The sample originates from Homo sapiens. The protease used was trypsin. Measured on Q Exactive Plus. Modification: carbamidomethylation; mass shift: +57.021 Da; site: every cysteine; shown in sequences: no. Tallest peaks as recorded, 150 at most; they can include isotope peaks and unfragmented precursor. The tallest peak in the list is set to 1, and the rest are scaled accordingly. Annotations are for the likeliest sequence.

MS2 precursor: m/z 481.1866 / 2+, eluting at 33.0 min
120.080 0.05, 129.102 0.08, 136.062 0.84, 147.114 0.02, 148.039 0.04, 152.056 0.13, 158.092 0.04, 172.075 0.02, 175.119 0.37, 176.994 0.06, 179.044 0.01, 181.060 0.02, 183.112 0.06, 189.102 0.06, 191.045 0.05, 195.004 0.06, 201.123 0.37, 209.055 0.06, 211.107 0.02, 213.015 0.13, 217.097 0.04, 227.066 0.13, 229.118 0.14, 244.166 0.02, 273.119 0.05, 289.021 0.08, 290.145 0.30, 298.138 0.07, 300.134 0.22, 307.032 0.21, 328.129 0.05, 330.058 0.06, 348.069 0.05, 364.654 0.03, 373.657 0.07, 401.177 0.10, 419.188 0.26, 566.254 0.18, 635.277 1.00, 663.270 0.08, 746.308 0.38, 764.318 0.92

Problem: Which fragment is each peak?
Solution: 175.119 y1, 290.145 y2, 419.188 y3, 566.254 y4, 229.118 b2, 158.092 y1-NH3, 273.119 y2-NH3, 401.177 y3-H2O, 635.277 y5-H3PO4, 764.318 y6-H3PO4, 211.107 b2-H2O, 298.138 b3-H3PO4, 201.123 a2, 120.080 imm F

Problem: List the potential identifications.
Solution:
1. VES(ph)FEDR (confidence 99%)

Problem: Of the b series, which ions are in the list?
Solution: b2.